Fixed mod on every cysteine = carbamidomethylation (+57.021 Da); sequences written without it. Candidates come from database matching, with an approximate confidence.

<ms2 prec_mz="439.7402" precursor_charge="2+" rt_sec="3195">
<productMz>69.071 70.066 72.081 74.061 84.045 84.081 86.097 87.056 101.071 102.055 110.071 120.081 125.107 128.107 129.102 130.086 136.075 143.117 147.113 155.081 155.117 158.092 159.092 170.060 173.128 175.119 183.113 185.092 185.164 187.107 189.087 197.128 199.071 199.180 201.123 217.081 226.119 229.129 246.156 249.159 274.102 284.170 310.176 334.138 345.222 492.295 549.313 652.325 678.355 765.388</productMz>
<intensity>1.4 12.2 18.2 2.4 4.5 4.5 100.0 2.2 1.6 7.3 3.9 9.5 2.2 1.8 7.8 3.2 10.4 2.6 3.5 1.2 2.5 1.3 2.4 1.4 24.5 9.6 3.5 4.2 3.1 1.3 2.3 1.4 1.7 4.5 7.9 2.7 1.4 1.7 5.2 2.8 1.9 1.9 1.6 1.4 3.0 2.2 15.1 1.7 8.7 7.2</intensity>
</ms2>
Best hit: LSEGFVAR - possible, 50% or ISEGFVAR - possible, 50%
I/L variants: identical fragment masses.
Measured neutral mass: 877.466 Da
Peak annotations for the leading candidate:
- imm(V), 72.081
- imm(E-H2O), 84.045
- imm(L/I), 86.097
- imm(E), 102.055
- imm(F), 120.081
- y1-NH3, 158.092
- a2, 173.128
- y1, 175.119
- b2-H2O, 183.113
- SE-CO internal, 189.087
- SE-H2O internal, 199.071
- b2, 201.123
- SE internal, 217.081
- y2-NH3, 229.129
- y2, 246.156
- SEG internal, 274.102
- EGF internal, 334.138
- y3, 345.222
- y4, 492.295
- y5, 549.313
- y6, 678.355
- y7, 765.388

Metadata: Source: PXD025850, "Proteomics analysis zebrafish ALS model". The sample originates from Danio rerio. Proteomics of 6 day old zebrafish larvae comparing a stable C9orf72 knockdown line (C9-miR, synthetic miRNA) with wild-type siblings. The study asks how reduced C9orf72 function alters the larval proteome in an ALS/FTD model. The sample: material: whole larvae; time: 6 days post fertilization. Proteins were digested with trypsin. The instrument used was Q Exactive.